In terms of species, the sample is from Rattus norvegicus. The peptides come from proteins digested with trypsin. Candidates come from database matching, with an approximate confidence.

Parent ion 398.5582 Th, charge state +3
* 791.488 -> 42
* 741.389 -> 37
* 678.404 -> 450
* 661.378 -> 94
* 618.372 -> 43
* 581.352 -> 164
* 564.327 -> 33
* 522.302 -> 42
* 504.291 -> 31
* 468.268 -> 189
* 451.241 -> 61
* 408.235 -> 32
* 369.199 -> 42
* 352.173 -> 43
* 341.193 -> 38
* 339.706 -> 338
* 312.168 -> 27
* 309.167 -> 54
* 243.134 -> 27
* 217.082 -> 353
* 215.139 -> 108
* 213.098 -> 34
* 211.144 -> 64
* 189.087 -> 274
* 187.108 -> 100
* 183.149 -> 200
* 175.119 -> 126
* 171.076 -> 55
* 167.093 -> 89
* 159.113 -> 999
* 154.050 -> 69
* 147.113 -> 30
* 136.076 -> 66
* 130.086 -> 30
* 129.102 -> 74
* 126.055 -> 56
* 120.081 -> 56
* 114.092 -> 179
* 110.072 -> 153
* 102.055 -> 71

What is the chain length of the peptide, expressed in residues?
It contains 10 residues.

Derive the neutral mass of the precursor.
With 1.00728 as the proton mass, (m/z − 1.00728) × 3 = 1192.653 Da.

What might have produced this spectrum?
SVSELPIVH(cam)R, probability 90%

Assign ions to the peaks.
[(175.119, "y1"), (369.199, "y2"), (468.268, "y3"), (581.352, "y4"), (678.404, "y5"), (339.706, "y5 2+"), (791.488, "y6"), (187.108, "b2"), (352.173, "y2-NH3"), (451.241, "y3-NH3"), (564.327, "y4-NH3"), (661.378, "y5-NH3"), (159.113, "a2"), (183.149, "internal-LP-CO"), (189.087, "internal-SE-CO"), (211.144, "internal-LP"), (215.139, "internal-EL-CO"), (217.082, "internal-SE"), (243.134, "internal-EL"), (504.291, "internal-PIVH(cam)"), (102.055, "E immonium"), (110.072, "H immonium")]

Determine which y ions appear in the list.
y1, y2, y3, y4, y5 and y6.

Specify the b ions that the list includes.
b2.